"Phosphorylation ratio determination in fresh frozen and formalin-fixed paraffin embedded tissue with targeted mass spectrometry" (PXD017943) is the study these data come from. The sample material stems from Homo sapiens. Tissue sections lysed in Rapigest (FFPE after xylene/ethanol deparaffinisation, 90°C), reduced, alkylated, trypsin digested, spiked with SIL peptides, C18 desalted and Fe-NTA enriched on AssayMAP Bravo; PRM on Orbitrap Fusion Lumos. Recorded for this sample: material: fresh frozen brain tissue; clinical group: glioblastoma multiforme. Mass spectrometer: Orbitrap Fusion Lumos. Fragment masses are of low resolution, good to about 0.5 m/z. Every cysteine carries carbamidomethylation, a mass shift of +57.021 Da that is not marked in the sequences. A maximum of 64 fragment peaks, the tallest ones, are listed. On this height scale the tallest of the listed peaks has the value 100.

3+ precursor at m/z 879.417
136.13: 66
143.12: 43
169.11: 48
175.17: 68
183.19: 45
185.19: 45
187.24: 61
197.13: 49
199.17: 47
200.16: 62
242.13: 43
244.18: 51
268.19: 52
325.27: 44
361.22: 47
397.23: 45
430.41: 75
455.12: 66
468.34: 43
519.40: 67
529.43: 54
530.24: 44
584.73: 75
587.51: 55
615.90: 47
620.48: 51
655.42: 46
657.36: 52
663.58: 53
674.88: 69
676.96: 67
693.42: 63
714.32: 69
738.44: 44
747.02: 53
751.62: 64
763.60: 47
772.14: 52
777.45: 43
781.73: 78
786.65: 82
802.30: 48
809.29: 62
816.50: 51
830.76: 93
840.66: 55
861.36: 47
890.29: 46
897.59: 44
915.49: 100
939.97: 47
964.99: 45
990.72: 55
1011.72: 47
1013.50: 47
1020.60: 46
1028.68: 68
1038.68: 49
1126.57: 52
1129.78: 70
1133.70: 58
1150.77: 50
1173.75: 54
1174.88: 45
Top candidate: QALNEHFQSILQTLEEQVS(+79.97)GER
Confidence: 99%
Modified residues: phosphorylation on S19
Chemical formula: C109H175N32O42P
Monoisotopic mass: 2635.2279 Da
Matched intensity: 14%
Bond coverage: 6 of 21
Protein match: Amyloid beta precursor like protein 1 (APLP1, P51693)
Position in protein: 348-369
Organism: Homo sapiens
Order taken from the database: Q1-A2, L3-H6, F7-T13, E15-S19, G20-E21
Ion assignments:
136.13: 66 [none]
143.12: 43 [none]
169.11: 48 [none]
175.17: 68 [y1]
183.19: 45 [none]
185.19: 45 [none]
187.24: 61 [none]
197.13: 49 [none]
199.17: 47 [none]
200.16: 62 [b2]
242.13: 43 [none]
244.18: 51 [none]
268.19: 52 [none]
325.27: 44 [none]
361.22: 47 [y3]
397.23: 45 [none]
430.41: 75 [none]
455.12: 66 [none]
468.34: 43 [none]
519.40: 67 [none]
529.43: 54 [none]
530.24: 44 [none]
584.73: 75 [none]
587.51: 55 [none]
615.90: 47 [none]
620.48: 51 [none]
655.42: 46 [none]
657.36: 52 [y6-98]
663.58: 53 [none]
674.88: 69 [none]
676.96: 67 [none]
693.42: 63 [b6]
714.32: 69 [none]
738.44: 44 [none]
747.02: 53 [none]
751.62: 64 [none]
763.60: 47 [none]
772.14: 52 [none]
777.45: 43 [none]
781.73: 78 [none]
786.65: 82 [none]
802.30: 48 [none]
809.29: 62 [none]
816.50: 51 [none]
830.76: 93 [none]
840.66: 55 [none]
861.36: 47 [none]
890.29: 46 [none]
897.59: 44 [none]
915.49: 100 [y8-98]
939.97: 47 [none]
964.99: 45 [none]
990.72: 55 [none]
1011.72: 47 [none]
1013.50: 47 [y8]
1020.60: 46 [none]
1028.68: 68 [none]
1038.68: 49 [none]
1126.57: 52 [y9]
1129.78: 70 [none]
1133.70: 58 [none]
1150.77: 50 [none]
1173.75: 54 [none]
1174.88: 45 [none]